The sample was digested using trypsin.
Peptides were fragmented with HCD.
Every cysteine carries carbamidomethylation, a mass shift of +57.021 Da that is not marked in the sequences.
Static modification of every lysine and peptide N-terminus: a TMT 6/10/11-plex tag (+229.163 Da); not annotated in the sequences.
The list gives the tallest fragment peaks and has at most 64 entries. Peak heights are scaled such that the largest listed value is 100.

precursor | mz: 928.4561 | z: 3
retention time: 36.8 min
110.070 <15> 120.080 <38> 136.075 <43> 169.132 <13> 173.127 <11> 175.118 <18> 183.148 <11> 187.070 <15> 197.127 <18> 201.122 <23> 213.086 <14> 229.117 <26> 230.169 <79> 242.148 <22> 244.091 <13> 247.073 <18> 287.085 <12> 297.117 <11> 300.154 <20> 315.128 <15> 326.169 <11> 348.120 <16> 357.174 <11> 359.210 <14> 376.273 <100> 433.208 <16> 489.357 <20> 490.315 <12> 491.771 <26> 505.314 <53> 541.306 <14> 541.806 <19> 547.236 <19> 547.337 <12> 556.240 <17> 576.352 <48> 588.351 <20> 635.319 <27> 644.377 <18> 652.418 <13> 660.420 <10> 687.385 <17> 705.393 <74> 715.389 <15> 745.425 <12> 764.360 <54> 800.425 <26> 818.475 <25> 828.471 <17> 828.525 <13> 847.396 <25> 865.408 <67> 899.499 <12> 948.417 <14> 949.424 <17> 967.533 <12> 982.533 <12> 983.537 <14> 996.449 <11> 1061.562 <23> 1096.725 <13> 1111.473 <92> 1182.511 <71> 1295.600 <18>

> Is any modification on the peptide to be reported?
No, nothing to report.

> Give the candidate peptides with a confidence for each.
EFEETMDALQADIDQLEAEK
Match confidence: 99%

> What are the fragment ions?
immonium F at 120.080 | int. DA at 187.070 | int. DI-CO at 201.122 | int. DI at 229.117 | whole tag at 230.169 | int. LQ at 242.148 | int. DQ at 244.091 | int. MD at 247.073 | int. DAL at 300.154 | int. QAD at 315.128 | int. TMD at 348.120 | int. IDQ at 357.174 | b_1 at 359.210 | y_1 at 376.273 | y_2 at 505.314 | y_3 at 576.352 | b_3 at 635.319 | y_4-H2O at 687.385 | y_4 at 705.393 | b_4 at 764.360 | y_5 at 818.475 | b_5-H2O at 847.396 | b_5 at 865.408 | b_6 at 996.449 | y_7 at 1061.562 | b_7 at 1111.473 | b_8 at 1182.511 | b_9 at 1295.600

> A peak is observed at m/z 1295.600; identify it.
Ion: b_9. m/z: 1295.600. Corresponds to the first 9 residues (EFEETMDAL), charge 1+.